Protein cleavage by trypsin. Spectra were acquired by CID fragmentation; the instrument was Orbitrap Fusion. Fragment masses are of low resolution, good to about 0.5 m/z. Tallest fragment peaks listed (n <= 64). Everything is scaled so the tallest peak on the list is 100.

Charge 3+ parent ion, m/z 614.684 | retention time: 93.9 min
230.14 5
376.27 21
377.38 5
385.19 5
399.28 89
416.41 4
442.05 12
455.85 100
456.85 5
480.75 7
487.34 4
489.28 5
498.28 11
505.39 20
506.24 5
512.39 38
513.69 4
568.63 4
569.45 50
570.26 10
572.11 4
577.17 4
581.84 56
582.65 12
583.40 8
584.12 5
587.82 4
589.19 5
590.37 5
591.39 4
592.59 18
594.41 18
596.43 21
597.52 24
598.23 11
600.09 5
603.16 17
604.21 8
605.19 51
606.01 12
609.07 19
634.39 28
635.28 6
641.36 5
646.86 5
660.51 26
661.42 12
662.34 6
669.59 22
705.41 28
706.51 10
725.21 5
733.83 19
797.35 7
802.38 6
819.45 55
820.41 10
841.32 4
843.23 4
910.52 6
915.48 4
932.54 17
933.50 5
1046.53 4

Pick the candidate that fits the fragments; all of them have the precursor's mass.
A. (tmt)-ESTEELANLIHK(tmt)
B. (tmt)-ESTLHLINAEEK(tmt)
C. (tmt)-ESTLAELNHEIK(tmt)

B. b and y ions matched to peaks: 4 for A, 17 for B and 5 for C.

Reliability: 0.99
Ion assignments: [(376.27, "y(1)"), (505.39, "y(2)"), (634.39, "y(3)"), (705.41, "y(4)"), (819.45, "y(5)"), (932.54, "y(6)"), (797.35, "b(5)"), (399.28, "b(5)^2+"), (910.52, "b(6)"), (455.85, "b(6)^2+"), (512.39, "b(7)^2+"), (569.45, "b(8)^2+"), (605.19, "b(9)^2+"), (669.59, "b(10)^2+"), (487.34, "y(2)-18"), (915.48, "y(6)-17"), (660.51, "b(10)-18^2+ or b(4)"), (609.07, "parent-18^3+"), (377.38, "y(1) 13C"), (506.24, "y(2) 13C"), (635.28, "y(3) 13C"), (706.51, "y(4) 13C"), (820.41, "y(5) 13C"), (933.50, "y(6) 13C")]